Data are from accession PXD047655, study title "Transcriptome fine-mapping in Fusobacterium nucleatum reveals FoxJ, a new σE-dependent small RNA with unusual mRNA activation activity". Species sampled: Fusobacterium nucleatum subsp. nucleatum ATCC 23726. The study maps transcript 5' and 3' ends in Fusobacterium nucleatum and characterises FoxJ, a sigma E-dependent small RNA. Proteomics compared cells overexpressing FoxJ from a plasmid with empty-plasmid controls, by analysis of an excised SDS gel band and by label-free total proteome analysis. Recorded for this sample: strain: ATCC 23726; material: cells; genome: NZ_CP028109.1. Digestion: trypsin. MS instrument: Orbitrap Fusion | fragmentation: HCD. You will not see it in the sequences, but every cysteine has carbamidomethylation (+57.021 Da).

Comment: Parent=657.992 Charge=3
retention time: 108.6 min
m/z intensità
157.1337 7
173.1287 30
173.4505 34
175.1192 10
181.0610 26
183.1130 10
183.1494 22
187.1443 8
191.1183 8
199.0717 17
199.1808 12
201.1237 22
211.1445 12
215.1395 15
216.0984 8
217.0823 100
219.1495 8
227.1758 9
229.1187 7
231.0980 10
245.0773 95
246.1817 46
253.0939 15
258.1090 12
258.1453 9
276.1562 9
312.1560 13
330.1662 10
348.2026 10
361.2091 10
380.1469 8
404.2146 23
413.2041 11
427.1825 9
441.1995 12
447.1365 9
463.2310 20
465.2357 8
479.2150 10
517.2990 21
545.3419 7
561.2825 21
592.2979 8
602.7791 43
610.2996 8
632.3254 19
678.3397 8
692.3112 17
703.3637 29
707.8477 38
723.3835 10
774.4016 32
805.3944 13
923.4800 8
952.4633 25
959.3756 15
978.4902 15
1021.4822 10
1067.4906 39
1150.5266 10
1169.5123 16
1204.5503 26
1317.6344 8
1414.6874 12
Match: N[Deamidated]EISLPLHDFLSEDDVK
Match confidence: 0.95
Monoisotopic mass: 1970.9473 Da
Explained intensity: 56%
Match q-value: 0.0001
Protein: DegT/DnrJ/EryC1/StrS aminotransferase family protein (HMPREF0397_1958, D5RFH3)
Organism: Fusobacterium nucleatum
Order not fixed by the main ion series: N1-E2, I3-L5, S12-D14, V16-K17
Peak labels: [(217.08, "a2"), (245.08, "b2"), (246.18, "y2"), (602.78, "y10++"), (1067.49, "y9"), (707.85, "y12++"), (173.13, "int IS-CO"), (1204.55, "y10"), (952.46, "y8"), (183.15, "int LP-CO"), (201.12, "int IS"), (463.23, "int PLHD"), (692.31, "y6"), (253.09, "int HD"), (805.39, "y7"), (1414.69, "y12"), (211.14, "int LP"), (348.20, "int PLH"), (330.17, "a3"), (723.38, "int PLHDFL"), (183.11, "int IS-H2O"), (361.21, "y3"), (447.14, "int SEDD"), (427.18, "b4-H2O"), (1317.63, "y11"), (610.30, "int PLHDF")]